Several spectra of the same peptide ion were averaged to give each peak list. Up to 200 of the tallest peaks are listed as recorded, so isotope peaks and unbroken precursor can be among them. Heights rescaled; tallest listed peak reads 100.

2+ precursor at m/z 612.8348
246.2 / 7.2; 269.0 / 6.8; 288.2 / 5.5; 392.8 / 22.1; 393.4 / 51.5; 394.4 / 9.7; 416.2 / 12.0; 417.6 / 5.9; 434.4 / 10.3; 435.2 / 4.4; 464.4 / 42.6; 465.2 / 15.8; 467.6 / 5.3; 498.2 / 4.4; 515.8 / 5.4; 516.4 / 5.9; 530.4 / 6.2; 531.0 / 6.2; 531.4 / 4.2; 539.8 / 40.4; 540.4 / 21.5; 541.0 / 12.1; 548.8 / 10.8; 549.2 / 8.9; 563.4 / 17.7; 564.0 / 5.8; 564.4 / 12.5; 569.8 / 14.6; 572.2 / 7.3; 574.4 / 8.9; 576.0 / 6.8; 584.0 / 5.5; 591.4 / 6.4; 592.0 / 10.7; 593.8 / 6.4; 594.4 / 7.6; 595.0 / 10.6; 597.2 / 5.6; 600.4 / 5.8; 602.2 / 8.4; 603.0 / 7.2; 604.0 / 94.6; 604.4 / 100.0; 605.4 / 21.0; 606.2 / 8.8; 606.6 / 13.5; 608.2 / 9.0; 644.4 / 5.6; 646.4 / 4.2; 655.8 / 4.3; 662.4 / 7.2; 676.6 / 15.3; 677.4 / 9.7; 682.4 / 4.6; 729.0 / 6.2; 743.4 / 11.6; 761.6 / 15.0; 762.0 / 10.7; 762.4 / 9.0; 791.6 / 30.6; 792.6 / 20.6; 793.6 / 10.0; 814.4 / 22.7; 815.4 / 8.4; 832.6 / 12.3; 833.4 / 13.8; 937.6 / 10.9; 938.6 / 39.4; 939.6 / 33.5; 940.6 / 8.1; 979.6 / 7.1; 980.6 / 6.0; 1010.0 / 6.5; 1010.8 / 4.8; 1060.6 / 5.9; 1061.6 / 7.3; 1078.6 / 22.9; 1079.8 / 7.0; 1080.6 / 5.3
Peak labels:
* 604.0 = parent-H2O++
* 393.4 = y3
* 464.4 = y4
* 938.6 = y8
* 791.6 = y7
* 1078.6 = b11
* 814.4 = b9-H2O
* 563.4 = y5
* 465.2 = y4 13C
* 676.6 = y6
* 761.6 = b8
* 832.6 = b9
* 416.2 = b5-H2O
* 743.4 = b8-H2O
* 434.4 = b5
* 394.4 = y3 13C
* 549.2 = b6 or y10++
* 815.4 = b9-H2O 13C
* 246.2 = y2
* 662.4 = b7
* 979.6 = b10
* 1060.6 = b11-H2O
* 644.4 = b7-H2O
Interpretation: AGSAFDLVAFVK (prob. 99%)
PTMs: none | Theoretical neutral mass: 1223.6550 Da | Share of listed intensity explained: 43% | Order taken from the database: A1-A4

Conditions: Species: Danio rerio. Note that fragmentation was by CID. MS2 resolution: low (0.5 m/z tolerance).